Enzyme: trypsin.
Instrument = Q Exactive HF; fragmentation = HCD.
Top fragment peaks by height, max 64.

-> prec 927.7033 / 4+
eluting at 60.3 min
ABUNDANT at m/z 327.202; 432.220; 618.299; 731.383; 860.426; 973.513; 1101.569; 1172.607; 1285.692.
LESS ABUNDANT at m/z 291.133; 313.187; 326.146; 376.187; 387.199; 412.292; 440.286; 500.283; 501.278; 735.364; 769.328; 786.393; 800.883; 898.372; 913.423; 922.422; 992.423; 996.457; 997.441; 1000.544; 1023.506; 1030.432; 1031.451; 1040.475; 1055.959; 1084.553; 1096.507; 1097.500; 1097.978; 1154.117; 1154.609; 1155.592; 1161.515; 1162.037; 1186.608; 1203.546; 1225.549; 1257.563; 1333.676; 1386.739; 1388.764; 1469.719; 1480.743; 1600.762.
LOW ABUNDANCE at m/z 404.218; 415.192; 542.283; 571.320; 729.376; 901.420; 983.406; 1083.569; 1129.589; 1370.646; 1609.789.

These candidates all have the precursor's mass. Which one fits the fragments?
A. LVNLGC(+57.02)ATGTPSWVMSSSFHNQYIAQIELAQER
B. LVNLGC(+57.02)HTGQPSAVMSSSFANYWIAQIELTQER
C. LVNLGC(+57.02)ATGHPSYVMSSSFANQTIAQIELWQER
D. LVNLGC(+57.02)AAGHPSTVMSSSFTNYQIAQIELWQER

C fits best.

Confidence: high
Fragment ions: 313.187 is internal IAQ | 327.202 is b3 | 412.292 is a4 | 415.192 is y3-NH3 | 432.220 is y3 | 440.286 is b4 | 542.283 is y8-H2O++ | 618.299 is y4 | 731.383 is y5 | 735.364 is b14++ | 800.883 is b15++ | 860.426 is y6 | 922.422 is b18-H2O++ | 973.513 is y7 | 996.457 is b19-NH3++ | 1023.506 is b10 | 1040.475 is b20++ | 1097.500 is b21++ | 1101.569 is y8 | 1172.607 is y9 | 1203.546 is b23-NH3++ | 1285.692 is y10 | 1370.646 is b13 | 1386.739 is y11 | 1469.719 is b14 | 1600.762 is b15
Apparently also in the isolation window: FVEFFGEGTASLALPDR (2+, m/z 928.46): 376.187 is b3 | 387.199 is y3 | 500.283 is y4 | 571.320 is y5 | 1000.544 is y10 | 1129.589 is y11 | 1186.608 is y12 | 1333.676 is y13 | 1480.743 is y14 | 1609.789 is y15